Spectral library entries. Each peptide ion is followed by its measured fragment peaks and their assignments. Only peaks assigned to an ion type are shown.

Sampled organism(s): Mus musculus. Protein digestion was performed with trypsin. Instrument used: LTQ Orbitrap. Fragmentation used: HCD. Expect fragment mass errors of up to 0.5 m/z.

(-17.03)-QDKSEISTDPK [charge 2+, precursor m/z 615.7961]
129.20	69	y(1)-H2O
147.16	10	y(1)
209.15	3	b(2)-H2O
226.25	14	y(2)-H2O
244.21	100	y(2)
355.25	10	b(3)
547.38	5	y(5)
571.28	5	b(5)
684.44	4	b(6)
970.50	4	b(9)-NH3
987.49	7	b(9)
Chance of being right: 0.98

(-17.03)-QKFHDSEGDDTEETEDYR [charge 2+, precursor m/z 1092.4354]
175.13	12	y(1)
338.22	100	y(2)
369.20	8	b(3)-H2O
453.20	9	y(3)
496.31	20	a(4)
524.26	19	b(4)
525.30	7	b(4) isotope
639.34	32	b(5)
640.42	9	b(5) isotope
683.34	12	y(5)
726.33	7	b(6)
812.32	8	y(6)
855.38	11	b(7)
899.34	11	y(15)++
941.43	7	y(7)
1027.51	12	b(9)
1042.45	24	y(8)
1043.46	13	y(8) isotope
1083.50	7	prec-H2O++
1142.50	11	b(10)
1143.50	7	b(10) isotope
1157.49	15	y(9)
1158.44	6	y(9) isotope
1329.52	23	y(11)
1330.61	13	y(11) isotope
1458.59	10	y(12)
1545.65	26	y(13)
1546.63	18	y(13) isotope
1660.63	23	y(14)
1661.64	18	y(14) isotope
1846.75	13	b(16)
1847.77	15	b(16) isotope
Chance of being right: 0.99

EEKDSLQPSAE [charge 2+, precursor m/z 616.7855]
148.06	25	y(1)
219.12	26	y(2)
306.19	10	y(3)
385.27	8	y(4)-H2O
403.28	100	y(4)
404.24	13	y(4) isotope
484.22	6	b(4)-H2O
502.34	4	b(4)
571.24	6	b(5)-H2O
684.39	10	b(6)-H2O
702.31	7	b(6)
812.40	23	b(7)-H2O
830.40	25	b(7)
831.41	10	b(7) isotope
974.52	5	y(9)
Chance of being right: 0.99